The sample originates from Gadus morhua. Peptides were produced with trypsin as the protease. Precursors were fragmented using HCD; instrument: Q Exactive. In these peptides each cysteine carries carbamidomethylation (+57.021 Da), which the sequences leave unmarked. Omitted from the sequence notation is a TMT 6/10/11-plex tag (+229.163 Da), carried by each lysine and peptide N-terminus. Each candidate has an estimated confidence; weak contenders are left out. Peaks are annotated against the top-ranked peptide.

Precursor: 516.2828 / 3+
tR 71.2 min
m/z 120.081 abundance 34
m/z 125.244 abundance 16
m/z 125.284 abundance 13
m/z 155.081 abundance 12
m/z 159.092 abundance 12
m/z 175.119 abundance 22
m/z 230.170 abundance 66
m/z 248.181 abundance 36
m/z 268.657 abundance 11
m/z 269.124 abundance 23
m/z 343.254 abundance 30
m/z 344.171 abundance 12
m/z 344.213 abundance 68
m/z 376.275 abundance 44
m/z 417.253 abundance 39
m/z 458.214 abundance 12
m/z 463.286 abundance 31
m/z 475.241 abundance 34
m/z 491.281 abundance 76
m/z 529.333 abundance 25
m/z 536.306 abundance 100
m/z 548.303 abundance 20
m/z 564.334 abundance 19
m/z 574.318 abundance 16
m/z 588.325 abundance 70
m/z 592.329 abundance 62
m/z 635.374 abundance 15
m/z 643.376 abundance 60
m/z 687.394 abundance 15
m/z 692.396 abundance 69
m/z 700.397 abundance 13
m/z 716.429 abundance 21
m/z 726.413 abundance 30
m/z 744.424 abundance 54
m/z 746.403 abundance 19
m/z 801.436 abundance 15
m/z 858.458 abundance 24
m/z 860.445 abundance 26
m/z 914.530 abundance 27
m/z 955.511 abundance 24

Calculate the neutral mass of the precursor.
The calculation (m/z − 1.00728) × 3 returns 1545.827 Da.

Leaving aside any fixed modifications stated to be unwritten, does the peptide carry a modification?
No reportable modification.

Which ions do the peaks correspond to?
175.12: y1 +R
475.24: y3 +NW
588.33: y4 +L
687.39: y5 +V
801.44: y6 +N
858.46: y7 +G
955.51: y8 +P
344.21: b1 +N
491.28: b2 +F
592.33: b3 +T
746.40: b5 +PG
860.45: b6 +N
344.17: y2-NH3
458.21: y3-NH3
574.32: b3-H2O
463.29: a2
564.33: a3
155.08: internal-PG
269.12: internal-PGN
120.08: imm(F)
159.09: imm(W)
230.17: whole tag

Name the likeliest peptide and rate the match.
NFTPGNVLNWR
Match probability: 0.99
Probably mixed in: LWNTLGVCK, 3+, precursor 516.97. Ions: y1 376.28, b2 529.33, y2 536.31, y3 635.37, b3 643.38, y4 692.40, b4 744.42, b6 914.53